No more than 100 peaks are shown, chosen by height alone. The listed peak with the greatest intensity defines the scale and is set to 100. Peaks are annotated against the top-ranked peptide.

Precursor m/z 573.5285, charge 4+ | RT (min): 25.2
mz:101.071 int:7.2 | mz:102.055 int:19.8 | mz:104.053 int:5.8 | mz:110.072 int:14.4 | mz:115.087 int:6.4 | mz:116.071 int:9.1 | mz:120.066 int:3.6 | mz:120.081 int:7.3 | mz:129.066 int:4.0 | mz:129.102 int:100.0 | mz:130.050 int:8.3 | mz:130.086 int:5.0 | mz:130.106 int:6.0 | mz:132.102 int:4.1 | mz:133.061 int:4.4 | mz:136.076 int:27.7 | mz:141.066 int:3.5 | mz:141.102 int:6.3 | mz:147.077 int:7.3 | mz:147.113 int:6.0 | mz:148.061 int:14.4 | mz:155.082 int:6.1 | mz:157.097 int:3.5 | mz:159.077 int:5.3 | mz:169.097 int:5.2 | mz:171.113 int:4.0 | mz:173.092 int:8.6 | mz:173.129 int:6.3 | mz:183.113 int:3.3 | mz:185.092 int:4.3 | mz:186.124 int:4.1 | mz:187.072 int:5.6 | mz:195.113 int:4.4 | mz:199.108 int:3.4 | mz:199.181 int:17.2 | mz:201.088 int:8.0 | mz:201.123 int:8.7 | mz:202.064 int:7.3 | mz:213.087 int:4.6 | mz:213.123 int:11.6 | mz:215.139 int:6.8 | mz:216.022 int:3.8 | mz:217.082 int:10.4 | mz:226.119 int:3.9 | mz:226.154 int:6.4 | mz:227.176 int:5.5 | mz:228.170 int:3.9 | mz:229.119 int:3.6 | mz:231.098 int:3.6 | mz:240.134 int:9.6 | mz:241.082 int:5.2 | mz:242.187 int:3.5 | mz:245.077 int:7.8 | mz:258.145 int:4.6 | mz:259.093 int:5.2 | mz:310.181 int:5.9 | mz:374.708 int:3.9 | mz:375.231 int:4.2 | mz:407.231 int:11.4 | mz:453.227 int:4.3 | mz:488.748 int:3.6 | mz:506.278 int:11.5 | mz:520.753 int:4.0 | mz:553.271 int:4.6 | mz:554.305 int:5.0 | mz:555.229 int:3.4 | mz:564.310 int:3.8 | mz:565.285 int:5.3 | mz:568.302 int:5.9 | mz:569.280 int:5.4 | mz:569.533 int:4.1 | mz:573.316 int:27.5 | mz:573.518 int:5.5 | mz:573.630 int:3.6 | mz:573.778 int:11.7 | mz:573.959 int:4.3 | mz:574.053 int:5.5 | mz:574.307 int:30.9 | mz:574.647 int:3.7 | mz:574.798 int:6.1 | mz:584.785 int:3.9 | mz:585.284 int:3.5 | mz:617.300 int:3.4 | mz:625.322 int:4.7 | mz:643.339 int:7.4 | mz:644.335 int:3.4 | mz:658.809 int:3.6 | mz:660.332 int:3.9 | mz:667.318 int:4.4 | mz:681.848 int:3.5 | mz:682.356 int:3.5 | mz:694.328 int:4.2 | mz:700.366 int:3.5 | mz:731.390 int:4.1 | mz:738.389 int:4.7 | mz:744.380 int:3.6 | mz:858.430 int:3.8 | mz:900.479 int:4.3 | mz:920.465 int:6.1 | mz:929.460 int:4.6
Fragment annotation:
132.102,y1 +L
375.231,y3 +SR
506.278,y4 +M
643.339,y5 +H
744.380,y6 +T
858.430,y7 +N
929.460,y8 +A
667.318,y17(3+)
453.227,b7(2+)
488.748,b8(2+) +A
553.271,b9(2+) +E
625.322,y5-H2O
520.753,y9-NH3(2+)
584.785,y10-H2O(2+)
569.280,parent-NH3(4+)
101.071,immonium Q
102.055,immonium E
104.053,immonium M
110.072,immonium H
136.076,immonium Y
569.533,parent-NH3(4+) 13C
585.284,y10-H2O(2+) 13C
Candidate: YKRQAEEAEEQANTHMSRL
Reliability: 99%
PTMs: none | Calculated mass: 2290.0760 Da | Precursor error: +3.9 ppm | Bond coverage: 11 of 18

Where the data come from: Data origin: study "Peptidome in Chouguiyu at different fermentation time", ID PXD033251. The sample is from Siniperca chuatsi. The study profiles the peptidome of Chouguiyu, a traditional fermented mandarin fish, after 0, 4 and 8 days of fermentation, with three samples per time point. It aims to identify ACE inhibitory peptides, their precursor proteins, and the microbes whose proteases may form them. The sample: material: fermented fish (Chouguiyu); treatment: spontaneous fermentation; time: 8 days fermentation; extract: peptide extract (0.01 M HCl, ethanol deproteinised). Take into account that no protease digestion was applied to these peptides. Mass spectrometer Q Exactive HF, fragmentation HCD.